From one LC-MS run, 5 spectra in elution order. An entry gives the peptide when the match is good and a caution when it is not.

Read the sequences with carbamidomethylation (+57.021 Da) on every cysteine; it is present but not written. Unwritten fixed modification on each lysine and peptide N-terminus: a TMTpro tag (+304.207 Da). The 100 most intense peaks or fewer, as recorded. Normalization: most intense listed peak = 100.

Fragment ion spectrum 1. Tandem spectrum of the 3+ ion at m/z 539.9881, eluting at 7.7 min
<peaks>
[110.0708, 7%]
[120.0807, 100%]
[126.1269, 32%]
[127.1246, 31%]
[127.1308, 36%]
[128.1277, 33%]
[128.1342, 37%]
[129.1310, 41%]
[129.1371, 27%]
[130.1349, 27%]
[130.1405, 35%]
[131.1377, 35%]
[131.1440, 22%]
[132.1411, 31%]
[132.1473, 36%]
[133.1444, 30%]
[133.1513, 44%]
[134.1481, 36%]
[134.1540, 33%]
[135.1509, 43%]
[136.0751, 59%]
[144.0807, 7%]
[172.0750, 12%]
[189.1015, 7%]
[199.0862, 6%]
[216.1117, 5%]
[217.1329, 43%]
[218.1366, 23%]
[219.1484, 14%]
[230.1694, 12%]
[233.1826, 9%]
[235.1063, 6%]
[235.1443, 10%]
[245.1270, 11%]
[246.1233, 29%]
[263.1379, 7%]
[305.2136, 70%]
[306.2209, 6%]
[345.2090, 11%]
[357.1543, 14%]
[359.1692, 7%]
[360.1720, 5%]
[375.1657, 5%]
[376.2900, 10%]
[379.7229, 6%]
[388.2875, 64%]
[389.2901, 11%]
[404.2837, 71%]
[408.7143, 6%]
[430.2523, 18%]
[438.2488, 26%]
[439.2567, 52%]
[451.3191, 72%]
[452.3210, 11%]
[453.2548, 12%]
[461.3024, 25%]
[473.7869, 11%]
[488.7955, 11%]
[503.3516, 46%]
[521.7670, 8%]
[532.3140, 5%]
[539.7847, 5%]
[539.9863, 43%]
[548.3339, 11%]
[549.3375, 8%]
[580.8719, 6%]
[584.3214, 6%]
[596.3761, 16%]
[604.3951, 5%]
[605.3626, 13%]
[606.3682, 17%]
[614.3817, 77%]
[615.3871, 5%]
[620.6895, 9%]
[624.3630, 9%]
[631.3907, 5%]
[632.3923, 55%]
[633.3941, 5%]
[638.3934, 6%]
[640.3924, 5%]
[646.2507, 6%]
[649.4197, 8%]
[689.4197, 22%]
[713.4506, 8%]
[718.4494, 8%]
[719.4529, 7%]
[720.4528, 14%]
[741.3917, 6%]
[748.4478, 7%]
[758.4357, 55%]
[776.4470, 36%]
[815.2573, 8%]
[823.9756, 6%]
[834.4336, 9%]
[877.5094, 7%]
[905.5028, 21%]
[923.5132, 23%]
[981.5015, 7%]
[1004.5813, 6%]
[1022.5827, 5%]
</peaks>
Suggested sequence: unassigned

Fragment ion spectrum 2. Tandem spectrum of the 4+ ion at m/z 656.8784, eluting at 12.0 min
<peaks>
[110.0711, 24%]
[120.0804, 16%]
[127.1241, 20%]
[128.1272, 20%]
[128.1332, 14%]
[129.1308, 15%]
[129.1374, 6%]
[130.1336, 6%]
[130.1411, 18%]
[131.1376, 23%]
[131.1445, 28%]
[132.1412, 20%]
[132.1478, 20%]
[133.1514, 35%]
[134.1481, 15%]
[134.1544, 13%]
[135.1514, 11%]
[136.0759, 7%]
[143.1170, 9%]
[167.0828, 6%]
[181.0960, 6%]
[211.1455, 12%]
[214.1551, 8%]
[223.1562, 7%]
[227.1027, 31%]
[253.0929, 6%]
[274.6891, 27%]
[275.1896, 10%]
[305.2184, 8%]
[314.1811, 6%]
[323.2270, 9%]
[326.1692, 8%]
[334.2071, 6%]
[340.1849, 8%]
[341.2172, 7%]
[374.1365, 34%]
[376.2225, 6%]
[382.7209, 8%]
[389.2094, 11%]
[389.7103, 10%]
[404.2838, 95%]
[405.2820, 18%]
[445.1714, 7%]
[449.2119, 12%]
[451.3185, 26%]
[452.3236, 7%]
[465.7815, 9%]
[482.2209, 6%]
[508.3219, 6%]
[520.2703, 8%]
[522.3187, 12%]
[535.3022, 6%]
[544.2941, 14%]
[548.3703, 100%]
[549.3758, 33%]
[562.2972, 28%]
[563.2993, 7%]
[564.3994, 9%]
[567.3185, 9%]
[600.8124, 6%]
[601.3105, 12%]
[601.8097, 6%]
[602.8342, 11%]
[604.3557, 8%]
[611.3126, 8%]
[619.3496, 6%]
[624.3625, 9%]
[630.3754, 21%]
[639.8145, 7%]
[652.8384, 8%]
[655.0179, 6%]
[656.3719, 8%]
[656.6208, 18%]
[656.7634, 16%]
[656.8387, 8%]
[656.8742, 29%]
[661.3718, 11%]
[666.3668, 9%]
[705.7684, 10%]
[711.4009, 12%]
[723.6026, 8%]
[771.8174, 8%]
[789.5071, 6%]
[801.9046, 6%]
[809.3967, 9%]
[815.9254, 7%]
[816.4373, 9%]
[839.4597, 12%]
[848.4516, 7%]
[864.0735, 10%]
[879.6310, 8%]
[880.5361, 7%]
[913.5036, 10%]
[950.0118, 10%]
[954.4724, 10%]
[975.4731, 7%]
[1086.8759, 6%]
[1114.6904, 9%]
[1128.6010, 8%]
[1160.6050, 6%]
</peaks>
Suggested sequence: VPEM(ox)AVPDVHLPEVQLPK at M+2
Assignment confidence: 0.65
Fragment annotation:
110.0711  Imm-H
127.1241  reporter
128.1272  reporter
128.1332  reporter
129.1308  reporter
129.1374  reporter
130.1336  reporter
130.1411  reporter
131.1376  reporter
131.1445  reporter
132.1412  reporter
132.1478  reporter
133.1514  reporter
134.1481  reporter
134.1544  reporter
135.1514  reporter
274.6891  y2(2+)
275.1896  y2(2+) iso1
326.1692  int. PEV
340.1849  int. LPE
341.2172  int. VQL
374.1365  int. PEM(ox)
404.2838  b1
445.1714  int. PEM(ox)A
449.2119  int. PDVH
451.3185  y1
452.3236  y1 iso1
548.3703  y2
549.3758  y2 iso1
562.2972  int. PDVHL
563.2993  int. PDVHL iso1
630.3754  b3
656.3719  precursor(4+)
656.6208  precursor(4+) iso1
656.8742  precursor(4+) iso2
789.5071  y4
848.4516  b5
1114.6904  y7

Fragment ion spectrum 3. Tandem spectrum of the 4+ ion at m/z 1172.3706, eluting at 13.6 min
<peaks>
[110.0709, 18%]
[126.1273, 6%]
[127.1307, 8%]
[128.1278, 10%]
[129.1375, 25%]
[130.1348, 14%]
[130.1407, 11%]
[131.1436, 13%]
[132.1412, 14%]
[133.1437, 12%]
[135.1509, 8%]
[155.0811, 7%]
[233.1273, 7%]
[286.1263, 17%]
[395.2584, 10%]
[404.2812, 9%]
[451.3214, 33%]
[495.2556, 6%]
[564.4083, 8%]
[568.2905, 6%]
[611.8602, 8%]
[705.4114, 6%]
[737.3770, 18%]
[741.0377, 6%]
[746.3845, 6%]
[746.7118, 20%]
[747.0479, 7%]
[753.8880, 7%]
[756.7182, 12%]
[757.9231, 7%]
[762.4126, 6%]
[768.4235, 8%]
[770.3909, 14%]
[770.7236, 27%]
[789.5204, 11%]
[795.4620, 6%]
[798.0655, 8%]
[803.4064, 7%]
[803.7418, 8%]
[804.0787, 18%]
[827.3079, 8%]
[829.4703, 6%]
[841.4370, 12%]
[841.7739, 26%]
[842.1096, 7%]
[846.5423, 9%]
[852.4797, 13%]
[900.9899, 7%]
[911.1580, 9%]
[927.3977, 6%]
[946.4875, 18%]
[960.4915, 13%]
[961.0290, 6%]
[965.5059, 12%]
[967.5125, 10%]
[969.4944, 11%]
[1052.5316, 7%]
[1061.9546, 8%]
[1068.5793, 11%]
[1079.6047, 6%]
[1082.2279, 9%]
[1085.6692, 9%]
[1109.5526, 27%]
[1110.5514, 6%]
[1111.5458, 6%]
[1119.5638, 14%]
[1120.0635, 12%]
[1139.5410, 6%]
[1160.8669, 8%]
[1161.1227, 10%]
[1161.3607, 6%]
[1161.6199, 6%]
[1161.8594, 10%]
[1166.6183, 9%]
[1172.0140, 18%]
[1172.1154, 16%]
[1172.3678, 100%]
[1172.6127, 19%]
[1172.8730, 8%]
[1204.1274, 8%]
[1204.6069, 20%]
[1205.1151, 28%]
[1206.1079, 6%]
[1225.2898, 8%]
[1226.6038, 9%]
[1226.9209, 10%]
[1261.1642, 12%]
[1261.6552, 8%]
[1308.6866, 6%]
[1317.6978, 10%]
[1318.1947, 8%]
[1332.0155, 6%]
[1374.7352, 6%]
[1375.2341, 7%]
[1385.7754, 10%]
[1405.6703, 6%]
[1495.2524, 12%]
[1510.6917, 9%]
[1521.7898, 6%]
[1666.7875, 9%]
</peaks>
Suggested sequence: VAVNGVQLHYQQTGEGDHAVLLLPGMLGSGETDFGPQLK at M+2
Assignment confidence: 0.90
Formula: C196[13C]14H333N51[15N]4O63S
Share of listed intensity explained: 40%
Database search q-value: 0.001
Fragment annotation:
110.0709  Imm-H
126.1273  reporter
127.1307  reporter
128.1278  reporter
129.1375  reporter
130.1348  reporter
130.1407  reporter
131.1436  reporter
132.1412  reporter
133.1437  reporter
135.1509  reporter
395.2584  y4(2+)
404.2812  b1
451.3214  y1
564.4083  y2
611.8602  b9(2+)
746.7118  b18(3+)
747.0479  b18(3+) iso1
770.3909  y12(2+)
789.5204  y4
803.4064  b20(3+)
803.7418  b20(3+) iso1
804.0787  b20(3+) iso2
846.5423  y5
960.4915  y16-H2O(2+)
969.4944  y16(2+)
1085.6692  b8
1119.5638  b18(2+)
1120.0635  b18(2+) iso1
1204.6069  b20(2+)
1205.1151  b20(2+) iso1
1261.1642  b21(2+)
1261.6552  b21(2+) iso1
1308.6866  b22-H2O(2+)
1317.6978  b22(2+)
1318.1947  b22(2+) iso1
1385.7754  b10
1521.7898  y12-H2O

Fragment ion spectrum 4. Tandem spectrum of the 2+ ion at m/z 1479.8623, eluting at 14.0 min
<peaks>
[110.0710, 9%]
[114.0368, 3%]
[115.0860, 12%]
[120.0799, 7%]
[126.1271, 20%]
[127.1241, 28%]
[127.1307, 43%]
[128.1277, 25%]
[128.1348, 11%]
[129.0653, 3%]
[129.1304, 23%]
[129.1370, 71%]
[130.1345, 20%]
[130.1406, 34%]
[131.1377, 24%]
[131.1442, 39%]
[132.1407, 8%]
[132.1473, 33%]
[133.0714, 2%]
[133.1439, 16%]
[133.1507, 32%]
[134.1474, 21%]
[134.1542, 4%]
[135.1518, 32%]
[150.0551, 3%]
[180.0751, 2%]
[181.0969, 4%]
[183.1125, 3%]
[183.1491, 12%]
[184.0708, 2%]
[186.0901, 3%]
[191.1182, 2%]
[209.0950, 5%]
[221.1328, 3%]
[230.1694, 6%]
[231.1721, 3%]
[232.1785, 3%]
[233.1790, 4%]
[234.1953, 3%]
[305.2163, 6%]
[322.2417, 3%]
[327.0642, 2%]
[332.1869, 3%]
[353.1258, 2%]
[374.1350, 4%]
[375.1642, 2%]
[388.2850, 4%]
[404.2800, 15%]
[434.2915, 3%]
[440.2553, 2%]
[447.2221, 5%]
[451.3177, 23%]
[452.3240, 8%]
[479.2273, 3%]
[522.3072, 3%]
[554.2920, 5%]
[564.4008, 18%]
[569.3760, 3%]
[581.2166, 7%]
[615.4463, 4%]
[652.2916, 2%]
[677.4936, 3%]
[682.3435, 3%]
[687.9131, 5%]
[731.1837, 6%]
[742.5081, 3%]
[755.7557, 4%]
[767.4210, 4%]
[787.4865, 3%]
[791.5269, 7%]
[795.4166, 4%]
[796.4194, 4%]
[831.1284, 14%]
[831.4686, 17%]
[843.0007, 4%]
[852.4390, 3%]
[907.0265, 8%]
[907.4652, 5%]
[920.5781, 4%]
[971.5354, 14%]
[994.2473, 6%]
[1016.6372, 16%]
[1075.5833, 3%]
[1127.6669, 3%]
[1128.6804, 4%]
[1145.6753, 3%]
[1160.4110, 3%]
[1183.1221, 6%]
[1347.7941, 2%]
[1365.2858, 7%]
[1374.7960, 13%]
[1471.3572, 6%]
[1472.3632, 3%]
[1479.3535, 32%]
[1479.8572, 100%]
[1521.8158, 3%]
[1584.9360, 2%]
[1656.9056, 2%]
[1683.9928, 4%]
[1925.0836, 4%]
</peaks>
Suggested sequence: VFDEFKPLVEEPQNLIK at M+1
Assignment confidence: 0.99
Formula: C120[13C]21H224N24[15N]6O37
Share of listed intensity explained: 75%
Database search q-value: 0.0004
Fragment annotation:
120.0799  Imm-F
126.1271  reporter
127.1241  reporter
127.1307  reporter
128.1277  reporter
128.1348  reporter
129.1304  reporter
129.1370  reporter
130.1345  reporter
130.1406  reporter
131.1377  reporter
131.1442  reporter
132.1407  reporter
132.1473  reporter
133.1439  reporter
133.1507  reporter
134.1474  reporter
134.1542  reporter
135.1518  reporter
404.2800  b1
434.2915  y1-NH3
451.3177  y1
452.3240  y1 iso1
564.4008  y2
677.4936  y3
742.5081  int. KPLV
767.4210  a4
791.5269  y4
795.4166  b4
796.4194  b4 iso1
907.0265  b10(2+)
971.5354  b11(2+)
1016.6372  y6
1075.5833  b13-NH3(2+)
1127.6669  y7-H2O
1145.6753  y7
1374.7960  b6
1479.3535  precursor(2+)
1479.8572  precursor(2+) iso1
1584.9360  b8
1683.9928  b9

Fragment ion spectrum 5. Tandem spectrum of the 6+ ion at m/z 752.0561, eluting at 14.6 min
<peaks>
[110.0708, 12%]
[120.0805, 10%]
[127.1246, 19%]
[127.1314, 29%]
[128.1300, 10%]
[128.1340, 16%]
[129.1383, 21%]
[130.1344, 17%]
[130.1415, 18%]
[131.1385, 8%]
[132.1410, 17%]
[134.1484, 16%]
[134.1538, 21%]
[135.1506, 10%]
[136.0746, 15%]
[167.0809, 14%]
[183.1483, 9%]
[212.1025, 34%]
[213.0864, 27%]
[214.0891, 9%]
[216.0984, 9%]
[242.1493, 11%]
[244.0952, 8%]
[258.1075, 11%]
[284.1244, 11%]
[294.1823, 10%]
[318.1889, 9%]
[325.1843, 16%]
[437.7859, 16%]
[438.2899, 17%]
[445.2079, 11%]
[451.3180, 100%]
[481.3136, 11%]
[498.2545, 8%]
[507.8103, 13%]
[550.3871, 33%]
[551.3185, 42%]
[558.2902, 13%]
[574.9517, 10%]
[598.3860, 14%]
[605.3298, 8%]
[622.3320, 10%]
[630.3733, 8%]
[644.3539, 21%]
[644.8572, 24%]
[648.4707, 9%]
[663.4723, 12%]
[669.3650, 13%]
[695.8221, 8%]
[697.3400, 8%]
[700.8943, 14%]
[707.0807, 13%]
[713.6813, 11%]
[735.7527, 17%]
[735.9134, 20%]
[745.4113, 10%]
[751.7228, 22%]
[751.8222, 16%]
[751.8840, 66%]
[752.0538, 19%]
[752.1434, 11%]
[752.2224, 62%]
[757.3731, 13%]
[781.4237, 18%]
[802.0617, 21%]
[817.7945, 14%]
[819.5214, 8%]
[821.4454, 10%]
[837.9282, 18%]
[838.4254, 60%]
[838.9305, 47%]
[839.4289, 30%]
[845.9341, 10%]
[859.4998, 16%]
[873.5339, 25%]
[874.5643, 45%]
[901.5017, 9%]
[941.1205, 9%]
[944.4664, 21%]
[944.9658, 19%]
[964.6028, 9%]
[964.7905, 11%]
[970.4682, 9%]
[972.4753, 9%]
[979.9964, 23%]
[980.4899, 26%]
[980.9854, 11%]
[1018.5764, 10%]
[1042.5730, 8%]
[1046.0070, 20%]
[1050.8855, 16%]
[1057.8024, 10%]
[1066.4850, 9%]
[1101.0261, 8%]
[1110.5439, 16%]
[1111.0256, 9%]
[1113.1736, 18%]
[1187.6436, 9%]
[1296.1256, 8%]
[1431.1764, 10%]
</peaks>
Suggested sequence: QTRPVQSWLCDPDAMEQGETPLTMLQSQVPNIVK at M+2
Assignment confidence: 0.70
Close rivals: QTRPVQSWLCDPDAMEQ(deam)GETPLTMLQSQVPNIVK at M+1, 0.05; QTRPVQSWLCDPDAMEQGETPLTMLQ(deam)SQVPNIVK at M+1, 0.05; QTRPVQSWLCDPDAMEQGETPLTMLQSQ(deam)VPNIVK at M+1, 0.05
Fragment annotation (best match):
127.1246  reporter
127.1314  reporter
128.1300  reporter
128.1340  reporter
129.1383  reporter
130.1344  reporter
130.1415  reporter
131.1385  reporter
132.1410  reporter
134.1484  reporter
134.1538  reporter
135.1506  reporter
284.1244  int. PDA
325.1843  int. PVQ
437.7859  y5(2+)
438.2899  y5(2+) iso1
451.3180  y1
550.3871  y2
551.3185  b7(2+)
644.3539  b8(2+)
644.8572  b8(2+) iso1
663.4723  y3
700.8943  b9(2+)
751.7228  precursor(6+)
751.8840  precursor(6+) iso1
752.0538  precursor(6+) iso2
752.2224  precursor(6+) iso3
838.4254  b11(2+)
838.9305  b11(2+) iso1
839.4289  b11(2+) iso2
874.5643  y5
944.4664  b13(2+)
944.9658  b13(2+) iso1
979.9964  b14(2+)
980.4899  b14(2+) iso1
980.9854  b14(2+) iso2
1042.5730  y16-H2O(2+)
1101.0261  b16-H2O(2+)

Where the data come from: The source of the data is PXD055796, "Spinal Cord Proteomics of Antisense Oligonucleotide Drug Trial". The sample was obtained from Homo sapiens. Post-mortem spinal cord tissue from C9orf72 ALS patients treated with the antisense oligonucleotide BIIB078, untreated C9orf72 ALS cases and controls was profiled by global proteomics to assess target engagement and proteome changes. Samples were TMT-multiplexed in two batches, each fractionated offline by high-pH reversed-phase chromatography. Urea lysis, LysC/trypsin digestion, HLB desalting, TMT labelling with a pooled internal standard per batch, high-pH reversed-phase offline fractionation, nano C18 180-min gradient, data-dependent HCD MS/MS on Orbitrap Astral. Sample details: run type: fraction series; material: spinal cord tissue; extract: high-pH reversed-phase peptide fraction; fraction: 05. The digestion used trypsin. Acquisition: HCD on Orbitrap Astral.